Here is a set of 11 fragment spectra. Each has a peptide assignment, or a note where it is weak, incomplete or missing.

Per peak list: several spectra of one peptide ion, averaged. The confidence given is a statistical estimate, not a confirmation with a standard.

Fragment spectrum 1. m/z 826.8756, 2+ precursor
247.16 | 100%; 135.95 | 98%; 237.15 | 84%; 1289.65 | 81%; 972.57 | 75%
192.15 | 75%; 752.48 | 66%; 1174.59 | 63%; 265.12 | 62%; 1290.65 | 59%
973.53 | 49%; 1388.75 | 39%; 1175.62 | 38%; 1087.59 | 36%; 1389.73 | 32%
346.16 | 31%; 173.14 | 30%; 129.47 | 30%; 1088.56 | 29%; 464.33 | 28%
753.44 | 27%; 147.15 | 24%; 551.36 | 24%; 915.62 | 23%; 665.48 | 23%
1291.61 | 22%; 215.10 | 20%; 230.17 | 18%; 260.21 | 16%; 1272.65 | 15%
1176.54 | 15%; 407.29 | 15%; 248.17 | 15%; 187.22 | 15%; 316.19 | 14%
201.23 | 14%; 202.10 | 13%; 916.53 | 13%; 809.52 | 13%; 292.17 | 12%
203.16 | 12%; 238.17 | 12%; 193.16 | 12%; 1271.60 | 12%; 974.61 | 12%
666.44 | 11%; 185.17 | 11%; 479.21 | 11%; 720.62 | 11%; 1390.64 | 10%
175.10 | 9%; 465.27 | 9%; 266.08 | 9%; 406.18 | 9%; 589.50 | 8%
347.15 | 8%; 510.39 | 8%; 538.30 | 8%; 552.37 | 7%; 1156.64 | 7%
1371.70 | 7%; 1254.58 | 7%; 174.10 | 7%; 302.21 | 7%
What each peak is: 147.15 y1 +K; 260.21 y2 +L; 407.29 y3 +F; 464.33 y4 +G; 551.36 y5 +S; 665.48 y6 +N; 752.48 y7 +S; 915.62 y8 +Y; 972.57 y9 +G; 1087.59 y10 +D; 1174.59 y11 +S; 1289.65 y12 +D; 1388.75 y13 +V; 265.12 b2 +YT; 479.21 b4 +VD; 1156.64 y11-H2O; 1271.60 y12-H2O; 1272.65 y12-NH3; 1371.70 y13-NH3; 247.16 b2-H2O; 346.16 b3-H2O; 237.15 a2; 538.30 a5; 465.27 y4+i; 552.37 y5+i; 666.44 y6+i; 753.44 y7+i; 916.53 y8+i; 973.53 y9+i; 1088.56 y10+i; 1175.62 y11+i; 1290.65 y12+i; 1389.73 y13+i
Candidate peptides:
#1 YTVDSDGYSNSGFLK	99%
Elemental formula: C73H105N17O27

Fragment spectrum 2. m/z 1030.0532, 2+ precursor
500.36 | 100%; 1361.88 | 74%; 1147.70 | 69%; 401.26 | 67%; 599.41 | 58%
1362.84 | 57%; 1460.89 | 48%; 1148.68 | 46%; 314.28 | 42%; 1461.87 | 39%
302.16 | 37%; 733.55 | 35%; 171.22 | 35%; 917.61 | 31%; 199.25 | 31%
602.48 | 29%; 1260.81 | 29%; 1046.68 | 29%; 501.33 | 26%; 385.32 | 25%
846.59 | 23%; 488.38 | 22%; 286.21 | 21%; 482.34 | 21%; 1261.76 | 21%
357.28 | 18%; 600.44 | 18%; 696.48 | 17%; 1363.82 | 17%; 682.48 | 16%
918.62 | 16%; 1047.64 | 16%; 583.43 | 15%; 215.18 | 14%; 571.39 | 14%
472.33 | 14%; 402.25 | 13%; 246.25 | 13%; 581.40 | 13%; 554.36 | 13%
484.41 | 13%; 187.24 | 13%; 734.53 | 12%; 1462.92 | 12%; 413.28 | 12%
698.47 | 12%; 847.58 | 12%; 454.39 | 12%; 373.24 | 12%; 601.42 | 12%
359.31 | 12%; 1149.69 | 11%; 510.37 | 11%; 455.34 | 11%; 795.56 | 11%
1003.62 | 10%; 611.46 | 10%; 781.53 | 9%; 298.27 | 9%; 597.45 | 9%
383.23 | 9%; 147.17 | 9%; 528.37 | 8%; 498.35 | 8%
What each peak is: 147.17 y1 +K; 246.25 y2 +V; 359.31 y3 +L; 488.38 y4 +E; 602.48 y5 +N; 733.55 y6 +M; 846.59 y7 +L; 917.61 y8 +A; 1046.68 y9 +E; 1147.70 y10 +T; 1260.81 y11 +L; 1361.88 y12 +T; 1460.89 y13 +V; 199.25 b2 +VV; 314.28 b3 +D; 385.32 b4 +A; 500.36 b5 +D; 599.41 b6 +V; 698.47 b7 +V; 482.34 b5-H2O; 581.40 b6-H2O; 781.53 b8-H2O; 171.22 a2; 286.21 a3; 357.28 a4; 472.33 a5; 571.39 a6; 501.33 b5+i; 600.44 b6+i; 734.53 y6+i; 847.58 y7+i; 918.62 y8+i; 1047.64 y9+i; 1148.68 y10+i; 1261.76 y11+i; 1362.84 y12+i; 1461.87 y13+i
Candidate peptides:
#1 VVDADVVTLTEALMNELVK	99%
Elemental formula: C90H155N21O31S

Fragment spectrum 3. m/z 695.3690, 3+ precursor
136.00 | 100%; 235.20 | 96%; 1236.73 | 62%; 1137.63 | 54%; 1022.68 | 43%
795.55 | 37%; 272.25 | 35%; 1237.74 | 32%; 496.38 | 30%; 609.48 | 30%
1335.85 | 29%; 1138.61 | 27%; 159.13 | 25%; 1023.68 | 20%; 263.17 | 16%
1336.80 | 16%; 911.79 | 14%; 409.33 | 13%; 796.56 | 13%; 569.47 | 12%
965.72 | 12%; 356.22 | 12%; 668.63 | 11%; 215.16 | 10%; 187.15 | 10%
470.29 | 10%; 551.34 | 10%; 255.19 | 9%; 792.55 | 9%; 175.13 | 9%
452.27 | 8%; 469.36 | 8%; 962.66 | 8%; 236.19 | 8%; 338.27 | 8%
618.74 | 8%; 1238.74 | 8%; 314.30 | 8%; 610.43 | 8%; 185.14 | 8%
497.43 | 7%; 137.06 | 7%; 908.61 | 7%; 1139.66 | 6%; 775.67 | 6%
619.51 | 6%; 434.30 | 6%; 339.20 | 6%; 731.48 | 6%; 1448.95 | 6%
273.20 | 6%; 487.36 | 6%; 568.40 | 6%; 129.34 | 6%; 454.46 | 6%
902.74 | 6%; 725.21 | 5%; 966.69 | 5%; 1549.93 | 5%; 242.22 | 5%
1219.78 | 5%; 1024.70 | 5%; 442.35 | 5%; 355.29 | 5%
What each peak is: 175.13 y1 +R; 272.25 y2 +P; 409.33 y3 +H; 496.38 y4 +S; 609.48 y5 +L; 795.55 y6 +W; 908.61 y7 +L; 965.72 y8 +G; 1022.68 y9 +G; 1137.63 y10 +D; 569.47 y10²⁺; 1236.73 y11 +V; 618.74 y11²⁺; 1335.85 y12 +V; 668.63 y12²⁺; 1448.95 y13 +L; 725.21 y13²⁺; 1549.93 y14 +T; 775.67 y14²⁺; 911.79 y17²⁺ +NGT; 263.17 b2 +YV; 434.30 b4 +NG; 255.19 y2-NH3; 1219.78 y11-NH3; 902.74 y17-H2O²⁺; 731.48 b7-H2O; 235.20 a2; 551.34 b11-H2O²⁺ or y15³⁺; 136.00 imm(Y); 159.13 imm(W); 497.43 y4+i; 610.43 y5+i; 796.56 y6+i; 966.69 y8+i; 1023.68 y9+i; 1138.61 y10+i; 1237.74 y11+i; 1336.80 y12+i
Candidate peptides:
#1 YVNGTTLVVDGGLWLSHPR	99%
Elemental formula: C95H146N26O27

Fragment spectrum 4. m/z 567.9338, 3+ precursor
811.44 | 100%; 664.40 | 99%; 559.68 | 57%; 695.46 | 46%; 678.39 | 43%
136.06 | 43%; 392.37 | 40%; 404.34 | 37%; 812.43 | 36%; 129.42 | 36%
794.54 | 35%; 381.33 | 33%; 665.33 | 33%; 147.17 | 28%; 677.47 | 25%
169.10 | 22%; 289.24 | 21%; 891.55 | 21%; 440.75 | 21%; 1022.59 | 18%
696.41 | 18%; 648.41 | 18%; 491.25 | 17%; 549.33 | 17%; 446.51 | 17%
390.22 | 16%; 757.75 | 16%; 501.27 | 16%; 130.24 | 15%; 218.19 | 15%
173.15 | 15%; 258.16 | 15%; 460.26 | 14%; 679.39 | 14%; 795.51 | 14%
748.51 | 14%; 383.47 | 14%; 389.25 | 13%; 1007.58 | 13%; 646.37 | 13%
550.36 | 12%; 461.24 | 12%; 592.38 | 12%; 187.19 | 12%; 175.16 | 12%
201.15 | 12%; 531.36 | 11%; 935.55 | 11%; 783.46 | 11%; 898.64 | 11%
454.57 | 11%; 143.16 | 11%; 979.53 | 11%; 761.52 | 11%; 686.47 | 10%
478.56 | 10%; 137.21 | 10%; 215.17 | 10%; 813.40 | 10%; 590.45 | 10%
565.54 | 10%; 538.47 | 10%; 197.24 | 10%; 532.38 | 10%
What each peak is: 147.17 y1 +K; 218.19 y2 +A; 289.24 y3 +A; 404.34 y4 +D; 695.46 y6 +QY; 794.54 y7 +V; 891.55 y8 +P; 446.51 y8²⁺; 549.33 b4; 664.40 b5 +D; 811.44 b6 +F; 1007.58 b8 +PV; 678.39 y6-NH3; 531.36 b4-H2O; 646.37 b5-H2O; 783.46 a6; 136.06 imm(Y); 665.33 b5+i; 679.39 y6-NH3+i; 696.41 y6+i; 795.51 y7+i; 812.43 b6+i
Candidate peptides:
#1 YNRDDFPVQYDAAK	99%
Elemental formula: C76H108N20O25

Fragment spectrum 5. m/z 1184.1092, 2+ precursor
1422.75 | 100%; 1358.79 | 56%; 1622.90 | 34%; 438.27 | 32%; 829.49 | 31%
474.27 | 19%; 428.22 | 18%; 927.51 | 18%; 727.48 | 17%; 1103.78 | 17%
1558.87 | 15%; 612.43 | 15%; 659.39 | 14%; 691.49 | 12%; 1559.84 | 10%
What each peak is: 1103.78 y10; 1422.75 y13 +GDM(+15.99); 1622.90 y15 +TV; 474.27 b5; 727.48 b8-H2O; 927.51 b10-H2O
Candidate peptides:
#1 VVTSSVTATVGDM(+15.99)EPLAVYAVNK	60%

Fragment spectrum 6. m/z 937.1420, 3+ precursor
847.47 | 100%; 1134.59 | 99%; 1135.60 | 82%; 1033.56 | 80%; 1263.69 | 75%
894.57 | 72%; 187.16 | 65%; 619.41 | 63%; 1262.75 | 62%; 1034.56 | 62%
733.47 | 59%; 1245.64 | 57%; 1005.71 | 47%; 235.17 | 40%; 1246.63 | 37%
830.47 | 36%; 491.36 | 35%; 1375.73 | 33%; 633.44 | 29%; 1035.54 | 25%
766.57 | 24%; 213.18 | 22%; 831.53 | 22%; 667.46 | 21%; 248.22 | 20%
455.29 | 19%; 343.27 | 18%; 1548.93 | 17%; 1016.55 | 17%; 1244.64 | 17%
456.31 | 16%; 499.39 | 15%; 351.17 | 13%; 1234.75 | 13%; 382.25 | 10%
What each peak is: 248.22 y2 +TK; 491.36 y4 +EN; 619.41 y6 +GA; 733.47 y7 +N; 847.47 y8 +N; 1033.56 y9 +W; 1134.59 y10 +T; 1375.73 y12 +LQ; 187.16 b2 +VS; 343.27 b4 +VG; 1234.75 b12; 1016.55 y9-NH3; 1244.64 y11-H2O; 1245.64 y11-NH3; 766.57 b8-H2O; 1262.75 y11 or y23²⁺; 1034.56 y9+i; 1135.60 y10+i; 1246.63 y11-NH3+i
Candidate peptides:
#1 VSVGQTVLPHDTTVLQTWNNGAENTK	90%
Elemental formula: C121H193N35O42

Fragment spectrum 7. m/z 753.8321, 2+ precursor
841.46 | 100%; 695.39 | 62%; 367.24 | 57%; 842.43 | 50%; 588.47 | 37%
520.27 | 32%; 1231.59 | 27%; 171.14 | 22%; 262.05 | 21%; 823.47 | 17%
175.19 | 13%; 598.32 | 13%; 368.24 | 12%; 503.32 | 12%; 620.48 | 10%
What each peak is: 367.24 y3 +GYK; 841.46 y7; 823.47 y7-H2O; 520.27 b4-H2O; 368.24 y3+i; 842.43 y7+i
Candidate peptides:
#1 YLC(+57.02)TQFPDDGYK	60%

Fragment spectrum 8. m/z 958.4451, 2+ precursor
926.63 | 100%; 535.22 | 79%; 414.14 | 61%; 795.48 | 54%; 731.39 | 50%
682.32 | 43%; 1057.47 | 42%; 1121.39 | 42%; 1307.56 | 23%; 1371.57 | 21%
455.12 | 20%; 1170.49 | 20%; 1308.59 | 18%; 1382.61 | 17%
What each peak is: 535.22 y4; 731.39 y6 +PV; 1121.39 y10; 1371.57 y12 +HI; 414.14 b3 +VQW; 682.32 b5 +MH; 795.48 b6 +I; 1057.47 b8 +DM(+15.99)
Candidate peptides:
#1 VQWMHIDM(+15.99)AGPVWSDK	90%
Elemental formula: C86H126N22O24S2

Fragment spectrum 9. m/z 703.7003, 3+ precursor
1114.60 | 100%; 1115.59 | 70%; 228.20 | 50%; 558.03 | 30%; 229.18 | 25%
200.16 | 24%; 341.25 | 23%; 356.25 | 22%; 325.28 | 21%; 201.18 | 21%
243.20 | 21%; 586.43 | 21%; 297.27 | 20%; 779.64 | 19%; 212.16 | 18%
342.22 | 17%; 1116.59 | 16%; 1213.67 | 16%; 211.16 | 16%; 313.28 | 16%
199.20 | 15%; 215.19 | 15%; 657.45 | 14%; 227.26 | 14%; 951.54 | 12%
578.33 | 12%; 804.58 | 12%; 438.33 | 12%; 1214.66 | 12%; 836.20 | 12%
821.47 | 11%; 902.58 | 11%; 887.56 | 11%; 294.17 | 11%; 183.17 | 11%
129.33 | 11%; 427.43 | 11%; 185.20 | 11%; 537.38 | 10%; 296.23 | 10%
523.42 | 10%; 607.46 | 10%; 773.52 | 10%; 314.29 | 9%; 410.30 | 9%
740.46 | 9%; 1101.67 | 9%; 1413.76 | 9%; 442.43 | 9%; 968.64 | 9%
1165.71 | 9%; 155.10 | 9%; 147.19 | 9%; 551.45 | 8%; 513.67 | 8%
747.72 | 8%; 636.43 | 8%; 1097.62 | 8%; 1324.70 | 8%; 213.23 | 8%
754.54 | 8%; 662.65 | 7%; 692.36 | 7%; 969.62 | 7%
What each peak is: 147.19 y1 +K; 294.17 y2 +F; 212.16 y3²⁺ +E; 537.38 y4 +N; 636.43 y5 +V; 773.52 y6 +H; 902.58 y7 +E; 1114.60 y9 +PD; 558.03 y9²⁺; 1213.67 y10 +V; 607.46 y10²⁺; 1413.76 y12 +AQ(+0.98); 228.20 b2 +VQ; 341.25 b3 +L; 1324.70 y11-H2O; 211.16 b2-NH3; 200.16 a2; 313.28 a3; 1115.59 y9+i; 1214.66 y10+i
Candidate peptides:
#1 VQLLEIAQ(+0.98)VPDEHVNEFK	90%
#2 VQ(+0.98)LLEIAQVPDEHVNEFK	10%
Localization is not certain.
Elemental formula: C95H149N23O31

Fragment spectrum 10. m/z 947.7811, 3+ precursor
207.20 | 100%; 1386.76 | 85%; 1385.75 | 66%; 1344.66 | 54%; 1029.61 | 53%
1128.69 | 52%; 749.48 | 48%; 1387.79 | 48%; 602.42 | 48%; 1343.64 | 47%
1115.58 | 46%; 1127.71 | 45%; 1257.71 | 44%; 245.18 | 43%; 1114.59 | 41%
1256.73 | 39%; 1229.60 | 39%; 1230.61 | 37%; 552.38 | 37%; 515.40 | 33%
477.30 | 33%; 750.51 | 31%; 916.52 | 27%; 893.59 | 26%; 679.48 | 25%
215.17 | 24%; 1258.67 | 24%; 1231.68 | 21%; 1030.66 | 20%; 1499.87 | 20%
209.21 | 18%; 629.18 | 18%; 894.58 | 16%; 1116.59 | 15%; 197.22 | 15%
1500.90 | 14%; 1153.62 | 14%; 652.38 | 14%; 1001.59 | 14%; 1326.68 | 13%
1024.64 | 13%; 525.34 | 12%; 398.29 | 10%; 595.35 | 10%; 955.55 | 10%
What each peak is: 515.40 y5; 602.42 y6 +S; 749.48 y7 +F; 1114.59 y10 +SDY; 1229.60 y11 +D; 1343.64 y12 +N; 893.59 y24³⁺; 477.30 b4; 1127.71 b10; 1256.73 b11 +E; 629.18 b11²⁺; 1385.75 b12 +E; 1326.68 y12-NH3; 207.20 a2; 679.48 a6; 1230.61 y11+i
Candidate peptides:
#1 YAELVMAHLVEEINDSDYFSDGVPK	90%
Elemental formula: C127H189N29O43S

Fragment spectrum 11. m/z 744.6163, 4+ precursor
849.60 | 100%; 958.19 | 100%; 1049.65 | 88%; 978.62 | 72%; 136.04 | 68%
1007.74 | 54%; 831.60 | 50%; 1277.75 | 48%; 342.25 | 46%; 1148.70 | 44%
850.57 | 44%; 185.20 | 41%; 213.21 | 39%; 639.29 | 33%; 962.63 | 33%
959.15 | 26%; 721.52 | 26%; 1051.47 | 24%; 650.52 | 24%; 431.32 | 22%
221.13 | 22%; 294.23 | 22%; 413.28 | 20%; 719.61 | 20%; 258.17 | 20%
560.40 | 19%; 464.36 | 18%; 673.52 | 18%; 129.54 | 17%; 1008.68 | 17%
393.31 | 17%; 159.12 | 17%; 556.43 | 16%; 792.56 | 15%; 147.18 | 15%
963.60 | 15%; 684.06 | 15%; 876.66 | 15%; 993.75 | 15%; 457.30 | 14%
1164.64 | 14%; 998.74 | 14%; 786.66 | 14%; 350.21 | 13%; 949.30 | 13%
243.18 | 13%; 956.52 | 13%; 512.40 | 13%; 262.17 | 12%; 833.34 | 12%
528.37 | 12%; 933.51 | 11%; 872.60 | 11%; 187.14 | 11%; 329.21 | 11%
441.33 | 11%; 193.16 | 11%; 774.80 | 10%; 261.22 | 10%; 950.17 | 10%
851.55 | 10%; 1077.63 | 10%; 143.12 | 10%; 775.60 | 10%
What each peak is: 147.18 y1 +K; 294.23 y2 +F; 393.31 y3 +V; 464.36 y4 +A; 650.52 y5 +W; 721.52 y6 +A; 792.56 y7 +A; 849.60 y8 +G; 962.63 y9 +L; 221.13 b2 +YG; 350.21 b3 +E; 786.66 b14²⁺; 872.60 b16²⁺ +AT; 958.19 b18²⁺ +GN; 639.29 b18³⁺; 1007.74 b19²⁺ +V; 831.60 y8-H2O; 998.74 b19-H2O²⁺; 193.16 a2; 136.04 imm(Y); 159.12 imm(W); 850.57 y8+i; 963.60 y9+i
Candidate peptides:
#1 YGEQAGEATHNYLHATGNVLGAAWAVFK	99%
Elemental formula: C135H195N37O40

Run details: The sample comes from Zea mays. Frag. method: HCD. The fragment scans are low resolution (about ±0.5 m/z).